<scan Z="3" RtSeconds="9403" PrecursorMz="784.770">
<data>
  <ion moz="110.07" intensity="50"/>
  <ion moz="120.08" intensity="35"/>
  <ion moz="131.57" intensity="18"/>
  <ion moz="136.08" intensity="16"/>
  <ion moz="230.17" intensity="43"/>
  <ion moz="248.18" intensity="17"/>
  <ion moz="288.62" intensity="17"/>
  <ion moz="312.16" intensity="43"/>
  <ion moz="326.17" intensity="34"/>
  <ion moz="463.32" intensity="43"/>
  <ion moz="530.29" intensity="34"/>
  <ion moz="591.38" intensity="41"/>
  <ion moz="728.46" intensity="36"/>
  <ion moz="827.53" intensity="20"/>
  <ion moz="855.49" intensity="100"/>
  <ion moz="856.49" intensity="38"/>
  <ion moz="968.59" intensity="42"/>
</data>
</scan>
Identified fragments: y2 +SK[TMT6plex] (463.32), y3 +Q (591.38), y4 +H (728.46), y5 +V (827.53), b3 +[TMT6plex]-EGN (530.29), b6 +PLD (855.49), b7 +I (968.59), Imm-H (110.07), Imm-F (120.08), b6 isotope (856.49)
Matches:
* [TMT6plex]-EGNPLDIPVDVFVHQSK[TMT6plex]: very likely
Modified residues: a TMT 6/10/11-plex tag on the N-terminus and a TMT 6/10/11-plex tag on K17
Molecular formula: C101[13C]8H172N24[15N]2O31
Explained intensity: 70%
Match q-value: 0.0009
Protein match: Protein lin-28 homolog B (Lin28b, Q45KJ6)
Protein positions: 50-66
Organism: Mus musculus
Residues whose order the peaks leave open: E1-N3, P4-D6, P8-F12, S16-K17

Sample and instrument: Source organism: Mus musculus. Cleavage enzyme: trypsin. Instrument: LTQ Orbitrap Elite (fragmentation by HCD). The fragment scans are low resolution (about ±0.5 m/z).